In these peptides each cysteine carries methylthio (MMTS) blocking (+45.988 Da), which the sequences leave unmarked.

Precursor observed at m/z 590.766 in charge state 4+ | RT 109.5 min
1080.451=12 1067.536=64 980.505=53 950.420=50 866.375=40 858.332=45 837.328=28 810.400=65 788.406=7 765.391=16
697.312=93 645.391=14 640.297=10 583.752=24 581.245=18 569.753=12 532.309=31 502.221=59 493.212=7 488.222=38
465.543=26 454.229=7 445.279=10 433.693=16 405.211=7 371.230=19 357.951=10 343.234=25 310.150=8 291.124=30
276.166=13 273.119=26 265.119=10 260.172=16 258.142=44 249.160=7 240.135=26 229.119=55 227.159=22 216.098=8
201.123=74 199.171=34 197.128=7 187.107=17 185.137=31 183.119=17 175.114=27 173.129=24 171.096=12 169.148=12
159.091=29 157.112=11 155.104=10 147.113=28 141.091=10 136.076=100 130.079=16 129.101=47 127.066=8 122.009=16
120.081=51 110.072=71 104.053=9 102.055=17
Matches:
* RGHDDLGDHYLDCGDLSNALK - 99%
Mods: only the fixed ones
Elemental formula: C97H150N30O35S2
Calculated monoisotopic mass: 2359.0321 Da
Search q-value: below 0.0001
Neutral mass: 2359.035 Da
Residues whose order the peaks leave open: R1-D5, L6-D8, C13-D15, N18-L20
Annotation:
110.072	H immonium
129.101	y1-H2O
136.076	Y immonium
147.113	y1
258.142	y5-NH3++
273.119	int. SNA
291.124	b5++
433.693	b8++
445.279	y4
465.543	b12+++
493.212	b9-H2O++
502.221	b9++
532.309	y5
581.245	b5
583.752	b10++
640.297	b11++
645.391	y6
858.332	b15++
866.375	b8
Another precursor seems to contribute: ISGLIYEETR [z=2] - b2 201.123, y2 276.166, b4 371.230, y3 405.211, y5 697.312, y6 810.400, y8 980.505, y9 1067.536

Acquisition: The sample under study is from Gallus gallus. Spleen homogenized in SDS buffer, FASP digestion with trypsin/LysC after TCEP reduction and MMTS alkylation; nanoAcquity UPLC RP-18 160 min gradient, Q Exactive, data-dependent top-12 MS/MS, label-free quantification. Sample conditions: strain: specific-pathogen-free White Leghorn; material: spleen; time: 4 days post-infection. Digestion was done with trypsin. Mass spectrometer: Q Exactive.